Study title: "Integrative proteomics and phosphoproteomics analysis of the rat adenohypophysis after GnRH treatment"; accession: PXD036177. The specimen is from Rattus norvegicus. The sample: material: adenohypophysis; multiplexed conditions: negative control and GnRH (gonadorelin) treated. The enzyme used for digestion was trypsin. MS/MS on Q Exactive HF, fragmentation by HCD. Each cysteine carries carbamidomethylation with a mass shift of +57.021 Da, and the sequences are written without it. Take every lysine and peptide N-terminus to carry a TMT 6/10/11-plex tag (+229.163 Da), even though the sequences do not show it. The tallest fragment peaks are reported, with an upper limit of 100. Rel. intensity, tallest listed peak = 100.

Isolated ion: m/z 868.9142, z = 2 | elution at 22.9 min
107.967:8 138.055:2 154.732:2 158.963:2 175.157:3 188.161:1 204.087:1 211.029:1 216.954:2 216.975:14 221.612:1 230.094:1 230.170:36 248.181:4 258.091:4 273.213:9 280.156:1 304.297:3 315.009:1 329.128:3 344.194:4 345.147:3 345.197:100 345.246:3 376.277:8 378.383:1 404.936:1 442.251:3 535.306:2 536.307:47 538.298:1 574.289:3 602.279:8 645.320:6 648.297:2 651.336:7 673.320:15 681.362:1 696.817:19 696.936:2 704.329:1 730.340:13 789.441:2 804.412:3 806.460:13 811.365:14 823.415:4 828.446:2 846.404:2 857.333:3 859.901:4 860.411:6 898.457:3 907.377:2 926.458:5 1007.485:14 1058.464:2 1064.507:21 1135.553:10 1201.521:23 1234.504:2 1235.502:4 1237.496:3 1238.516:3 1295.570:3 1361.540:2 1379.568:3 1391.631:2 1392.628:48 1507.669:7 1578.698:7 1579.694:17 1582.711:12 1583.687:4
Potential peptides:
* DPCAGPVCDCK	99%
Modified residues: only the fixed ones
Elemental formula: C65[13C]8H119N17[15N]2O23S3
Error: +2.4 ppm
Explained intensity: 70%
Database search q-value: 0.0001
Protein: Voltage-dependent calcium channel subunit alpha-2/delta-1 (Cacna2d1, P54290)
Residues: 820-830
Residues whose order the peaks leave open: P6-V7
Labelled peaks: {"b1": 345.197, "y10": 1392.628, "y2": 536.307, "intact tag": 230.170, "b9": 1201.521, "y7": 1064.507, "y10^2": 696.817, "b4": 673.320, "y4": 811.365, "y6": 1007.485, "b5": 730.340, "y8": 1135.553, "b3": 602.279, "y1": 376.277, "y3": 651.336, "a4": 645.320, "b7": 926.458, "internal PC": 258.091, "precursor-H2O^2": 859.901, "internal PCA": 329.128, "y9": 1295.570, "a3": 574.289, "b2": 442.251, "y9^2": 648.297, "b10": 1361.540, "internal PC-CO": 230.094}